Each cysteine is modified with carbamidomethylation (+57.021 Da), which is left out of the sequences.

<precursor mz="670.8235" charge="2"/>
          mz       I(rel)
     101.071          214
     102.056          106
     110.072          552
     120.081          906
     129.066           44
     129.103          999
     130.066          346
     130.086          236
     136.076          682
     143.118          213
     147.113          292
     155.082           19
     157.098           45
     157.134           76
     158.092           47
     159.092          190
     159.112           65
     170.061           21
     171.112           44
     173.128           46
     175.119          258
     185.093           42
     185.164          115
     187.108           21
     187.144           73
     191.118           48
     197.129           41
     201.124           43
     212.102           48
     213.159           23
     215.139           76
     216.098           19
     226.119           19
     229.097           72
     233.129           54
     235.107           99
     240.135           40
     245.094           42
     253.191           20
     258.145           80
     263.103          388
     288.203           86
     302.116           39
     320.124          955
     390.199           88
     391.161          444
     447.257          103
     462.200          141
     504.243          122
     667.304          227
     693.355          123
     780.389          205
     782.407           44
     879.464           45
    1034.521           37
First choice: (fo)-SFGAAVIYNNEK (confidence 90%)
PTMs: formylation on the N-terminus
Calculated monoisotopic mass: 1339.6408 Da
Precursor mass error: -6.2 ppm
Intensity explained: 72%
Backbone bonds with an ion: 9 of 11
Order taken from the database: S1-F2, N10-E11
Identified fragments:
101.07: internal-GA-CO
102.06: imm. E
120.08: imm. F
129.07: internal-GA
129.10: y1-H2O
130.09: y1-NH3
136.08: imm. Y
143.12: internal-AV-CO
147.11: y1
171.11: internal-AV
185.16: internal-VI-CO
213.16: internal-VI
235.11: a2
245.09: b2-H2O
258.15: y2-H2O
263.10: b2
302.12: b3-H2O
320.12: b3
390.20: y3
391.16: b4
462.20: b5
504.24: y4
667.30: y5
780.39: y6
879.46: y7

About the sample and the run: Sample origin: Arabidopsis thaliana. Sample conditions: strain: Col-0; material: roots; treatment: naphthyl acetic acid; dose: 5 µM; time: 3 days after treatment (17 days growth); medium: 0.3x Murashige and Skoog, 1% sucrose, liquid; extract: anti-GFP co-immunoprecipitation of crosslinked microsomes. Enzymatic digestion was performed using trypsin. Measurements were performed with Q Exactive as the instrument.